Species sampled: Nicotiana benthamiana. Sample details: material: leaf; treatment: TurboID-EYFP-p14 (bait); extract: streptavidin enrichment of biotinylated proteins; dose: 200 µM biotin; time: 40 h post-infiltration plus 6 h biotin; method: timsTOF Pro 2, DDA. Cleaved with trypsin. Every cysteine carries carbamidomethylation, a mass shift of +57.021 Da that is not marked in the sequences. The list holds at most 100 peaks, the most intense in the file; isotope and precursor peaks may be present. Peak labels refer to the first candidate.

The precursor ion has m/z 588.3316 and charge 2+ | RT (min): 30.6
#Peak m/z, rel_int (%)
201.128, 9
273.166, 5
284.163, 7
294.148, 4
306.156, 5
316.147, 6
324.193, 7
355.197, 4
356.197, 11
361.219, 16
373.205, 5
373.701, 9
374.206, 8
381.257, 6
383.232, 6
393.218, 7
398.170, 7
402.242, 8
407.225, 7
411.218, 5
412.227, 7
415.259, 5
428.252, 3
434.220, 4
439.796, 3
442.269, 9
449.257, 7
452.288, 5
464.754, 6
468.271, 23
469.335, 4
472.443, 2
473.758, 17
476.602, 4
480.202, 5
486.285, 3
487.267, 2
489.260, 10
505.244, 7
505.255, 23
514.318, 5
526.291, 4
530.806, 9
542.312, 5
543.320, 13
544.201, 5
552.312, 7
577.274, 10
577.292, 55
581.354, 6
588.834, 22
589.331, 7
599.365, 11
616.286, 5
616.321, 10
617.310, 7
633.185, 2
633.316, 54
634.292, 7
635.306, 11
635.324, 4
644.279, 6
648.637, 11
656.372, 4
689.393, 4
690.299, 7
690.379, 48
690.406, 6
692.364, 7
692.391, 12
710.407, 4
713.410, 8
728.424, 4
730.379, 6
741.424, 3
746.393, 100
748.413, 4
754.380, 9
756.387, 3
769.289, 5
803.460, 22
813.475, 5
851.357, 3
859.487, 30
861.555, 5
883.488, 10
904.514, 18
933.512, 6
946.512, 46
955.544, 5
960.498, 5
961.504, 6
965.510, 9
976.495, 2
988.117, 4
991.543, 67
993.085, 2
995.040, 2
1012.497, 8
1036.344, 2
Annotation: b4-H2O at 355.197 | y3 at 361.219 | b4 at 373.205 | y7 2+ at 402.242 | b5 at 486.285 | y9-H2O 2+ at 487.267 | y5 at 577.292 | b6-H2O at 581.354 | b6 at 599.365 | y6 at 690.379 | b7-H2O at 710.407 | b7 at 728.424 | y7 at 803.460 | y8 at 904.514 | y9 at 991.543
Likeliest peptide: AISTILESVSR
Match confidence: 99%
Alternatives: none close
PTMs: none; Cleavages seen: 7 of 10; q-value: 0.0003; Order not fixed by the main ion series: A1-I2, V9-R11
Likely also present: DLSLLQAQMR (2+), giving y3 at 434.220 | y4 at 505.255 | y5 at 633.316 | y6 at 746.393 | y7 at 859.487 | y8 at 946.512